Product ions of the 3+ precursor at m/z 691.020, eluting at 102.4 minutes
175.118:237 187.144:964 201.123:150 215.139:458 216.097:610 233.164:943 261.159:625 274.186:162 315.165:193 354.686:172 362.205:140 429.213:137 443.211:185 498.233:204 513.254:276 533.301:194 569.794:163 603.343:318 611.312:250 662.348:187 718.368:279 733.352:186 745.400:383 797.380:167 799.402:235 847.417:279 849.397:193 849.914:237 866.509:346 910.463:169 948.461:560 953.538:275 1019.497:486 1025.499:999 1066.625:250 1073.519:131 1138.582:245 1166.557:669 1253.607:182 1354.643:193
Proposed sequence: FLLSQQTDLPEHELSSAR - 99%
PTMs: none
Elemental formula: C90H143N25O31
Calculated monoisotopic mass: 2070.0382 Da
Matched intensity: 39%
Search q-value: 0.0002
From protein: Ribosome quality control complex subunit TCF25 (Tcf25, Q8R3L2)
Taxon: Mus musculus
Cleavage: one end was not made by the enzyme
Stretches of unproven order: F1-L2, S4-Q6, P10-E11, L14-A17
Marked peaks:
175.12 → y1
533.30 → y5
662.35 → y6
799.40 → y7
1025.50 → y9
513.25 → y9^2
1138.58 → y10
569.79 → y10^2
1253.61 → y11
1354.64 → y12
849.40 → y15^2
261.16 → b2
733.35 → y13-NH3^2
797.38 → y14-NH3^2
233.16 → a2

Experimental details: The sample derives from Mus musculus. The sample: strain: Pkd1 flox/flox; Pax8rtTA; TetOCre; material: primary kidney cell culture; extract: anti-Anks3 immunoprecipitate, 75 kDa gel band. Proteins were subjected to digestion with trypsin. Which instrument? Q Exactive Plus.